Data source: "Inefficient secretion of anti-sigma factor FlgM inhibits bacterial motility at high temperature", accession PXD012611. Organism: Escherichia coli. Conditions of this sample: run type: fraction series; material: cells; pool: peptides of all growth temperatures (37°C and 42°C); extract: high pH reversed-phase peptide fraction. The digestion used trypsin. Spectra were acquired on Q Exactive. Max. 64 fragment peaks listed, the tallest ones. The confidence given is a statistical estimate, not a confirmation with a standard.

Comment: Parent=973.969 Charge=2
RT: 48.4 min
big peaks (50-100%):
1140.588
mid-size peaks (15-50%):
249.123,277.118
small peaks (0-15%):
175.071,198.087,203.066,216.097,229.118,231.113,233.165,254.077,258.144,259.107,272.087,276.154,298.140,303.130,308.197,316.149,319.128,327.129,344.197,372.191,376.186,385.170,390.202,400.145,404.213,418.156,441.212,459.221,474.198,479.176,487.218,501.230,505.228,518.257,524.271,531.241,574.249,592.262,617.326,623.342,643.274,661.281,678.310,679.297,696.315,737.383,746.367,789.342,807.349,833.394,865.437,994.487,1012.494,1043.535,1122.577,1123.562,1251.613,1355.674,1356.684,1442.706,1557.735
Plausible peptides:
- EFIDSSQPPLSEVNQEK (99%)
Chemical formula: C84H131N21O32 | Intensity explained: 85% | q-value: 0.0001 | Measured neutral mass: 1945.923 Da | Order not fixed by the main ion series: E1-F2, P9-L10, E16-K17
Peak annotations: 175.071 [internal SS] | 198.087 [internal SQ-H2O] | 203.066 [internal DS] | 216.097 [internal SQ] | 229.118 [internal ID] | 249.123 [a(2)] | 258.144 [y(2)-H2O] | 259.107 [b(2)-H2O] | 276.154 [y(2)] | 277.118 [b(2)] | 298.140 [internal IDS-H2O] | 303.130 [internal SSQ] | 308.197 [internal PPL] | 316.149 [internal IDS] | 372.191 [b(3)-H2O] | 376.186 [internal FID] | 390.202 [b(3)] | 404.213 [y(3)] | 418.156 [internal DSSQ] | 487.218 [b(4)-H2O] | 501.230 [y(4)-NH3] | 505.228 [b(4)] | 518.257 [y(4)] | 524.271 [internal PPLSE] | 574.249 [b(5)-H2O] | 592.262 [b(5)] | 617.326 [y(5)] | 623.342 [internal PPLSEV] | 661.281 [b(6)-H2O] | 679.297 [b(6)] | 746.367 [y(6)] | 789.342 [b(7)-H2O] | 807.349 [b(7)] | 833.394 [y(7)] | 1043.535 [y(9)] | 1122.577 [y(10)-H2O] | 1123.562 [y(10)-NH3] | 1140.588 [y(10)] | 1251.613 [y(11)-NH3] | 1355.674 [y(12)] | 1356.684 [y(12) 13C] | 1442.706 [y(13)] | 1557.735 [y(14)]